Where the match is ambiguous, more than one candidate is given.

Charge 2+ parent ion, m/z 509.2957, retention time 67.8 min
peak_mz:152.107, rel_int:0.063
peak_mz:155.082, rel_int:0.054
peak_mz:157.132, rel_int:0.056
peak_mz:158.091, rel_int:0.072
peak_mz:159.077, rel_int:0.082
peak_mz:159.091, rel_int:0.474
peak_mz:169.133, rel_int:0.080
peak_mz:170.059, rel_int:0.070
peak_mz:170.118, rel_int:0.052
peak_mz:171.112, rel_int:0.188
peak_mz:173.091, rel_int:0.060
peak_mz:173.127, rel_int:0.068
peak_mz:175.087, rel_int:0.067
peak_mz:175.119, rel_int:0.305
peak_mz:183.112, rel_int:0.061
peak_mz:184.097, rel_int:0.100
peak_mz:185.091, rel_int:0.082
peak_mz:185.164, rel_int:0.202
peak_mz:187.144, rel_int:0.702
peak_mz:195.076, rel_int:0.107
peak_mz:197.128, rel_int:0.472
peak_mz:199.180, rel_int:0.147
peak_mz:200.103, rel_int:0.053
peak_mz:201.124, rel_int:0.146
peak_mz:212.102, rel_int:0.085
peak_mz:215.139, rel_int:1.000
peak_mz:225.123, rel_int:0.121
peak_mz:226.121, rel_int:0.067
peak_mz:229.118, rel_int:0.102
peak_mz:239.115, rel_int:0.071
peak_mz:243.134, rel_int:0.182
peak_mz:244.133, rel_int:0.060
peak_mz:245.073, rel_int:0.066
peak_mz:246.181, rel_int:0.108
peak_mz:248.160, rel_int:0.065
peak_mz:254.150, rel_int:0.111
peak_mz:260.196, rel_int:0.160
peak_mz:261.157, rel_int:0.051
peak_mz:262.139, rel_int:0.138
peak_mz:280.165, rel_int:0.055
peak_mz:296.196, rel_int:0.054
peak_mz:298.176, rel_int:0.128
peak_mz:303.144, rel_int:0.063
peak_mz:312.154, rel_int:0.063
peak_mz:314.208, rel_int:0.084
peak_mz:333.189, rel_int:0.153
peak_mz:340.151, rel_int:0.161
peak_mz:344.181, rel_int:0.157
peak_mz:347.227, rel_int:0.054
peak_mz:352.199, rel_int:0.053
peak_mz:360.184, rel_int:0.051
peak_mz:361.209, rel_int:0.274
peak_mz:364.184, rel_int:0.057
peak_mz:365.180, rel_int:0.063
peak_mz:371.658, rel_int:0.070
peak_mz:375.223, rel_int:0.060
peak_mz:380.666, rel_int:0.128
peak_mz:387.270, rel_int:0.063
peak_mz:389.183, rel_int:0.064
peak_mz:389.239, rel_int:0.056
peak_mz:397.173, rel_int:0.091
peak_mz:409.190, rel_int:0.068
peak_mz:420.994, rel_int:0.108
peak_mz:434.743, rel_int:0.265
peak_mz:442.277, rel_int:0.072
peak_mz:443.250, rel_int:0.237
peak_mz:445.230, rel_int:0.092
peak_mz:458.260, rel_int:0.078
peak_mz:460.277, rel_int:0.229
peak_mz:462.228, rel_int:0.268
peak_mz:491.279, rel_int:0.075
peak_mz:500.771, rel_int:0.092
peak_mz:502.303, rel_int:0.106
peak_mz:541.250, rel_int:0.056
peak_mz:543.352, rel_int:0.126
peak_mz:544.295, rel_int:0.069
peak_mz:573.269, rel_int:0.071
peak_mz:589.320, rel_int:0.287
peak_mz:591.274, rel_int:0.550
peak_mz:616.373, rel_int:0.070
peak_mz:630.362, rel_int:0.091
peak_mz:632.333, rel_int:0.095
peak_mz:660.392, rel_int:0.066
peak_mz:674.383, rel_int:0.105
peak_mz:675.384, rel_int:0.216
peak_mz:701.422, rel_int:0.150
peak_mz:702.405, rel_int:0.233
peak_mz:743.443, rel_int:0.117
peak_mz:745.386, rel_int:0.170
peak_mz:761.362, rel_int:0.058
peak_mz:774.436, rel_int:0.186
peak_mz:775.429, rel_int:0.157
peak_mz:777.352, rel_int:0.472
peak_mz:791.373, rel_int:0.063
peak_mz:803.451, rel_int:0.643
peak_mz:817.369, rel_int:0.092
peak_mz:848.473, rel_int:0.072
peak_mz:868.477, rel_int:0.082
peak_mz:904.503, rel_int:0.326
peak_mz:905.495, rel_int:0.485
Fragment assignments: 262.139 y2, 361.209 y3, 460.277 y4, 589.320 y5, 702.405 y6, 803.451 y7, 904.503 y8, 215.139 b2, 244.133 y2-H2O, 344.181 y3-NH3, 443.250 y4-NH3, 197.128 b2-H2O, 298.176 b3-H2O, 187.144 a2, 445.230 internal-TTIE
Best match: ITTIEVVDK, secure, 99%
PTMs: none | Molecular formula: C45H80N10O16 | Precursor error: +1.4 ppm | Cleavages seen: 7 of 8 | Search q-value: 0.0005 | Protein: Uncharacterized protein aq_1176 (aq_1176, O67237) | Taxon: Aquifex aeolicus
Probable second peptide in the scan: ELWEETGR, charge 2, m/z 510.24; its peaks: 175.119 y1, 243.134 b2, 333.189 y3, 462.228 y4, 591.274 y5, 777.352 y6

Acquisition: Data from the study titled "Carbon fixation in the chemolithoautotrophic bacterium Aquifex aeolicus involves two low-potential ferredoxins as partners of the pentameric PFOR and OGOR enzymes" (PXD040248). Sample source (organism): Aquifex aeolicus. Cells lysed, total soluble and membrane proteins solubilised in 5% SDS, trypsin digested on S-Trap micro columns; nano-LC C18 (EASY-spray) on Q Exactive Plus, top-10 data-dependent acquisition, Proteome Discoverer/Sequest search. Experimental condition: strain: VF5; material: cells; medium: SME mineral medium with thiosulfate under H2/CO2; time: late exponential phase; extract: total protein extract (5% SDS), S-Trap digestion. Digestion of the proteins employed trypsin. The experiment used HCD for fragmentation.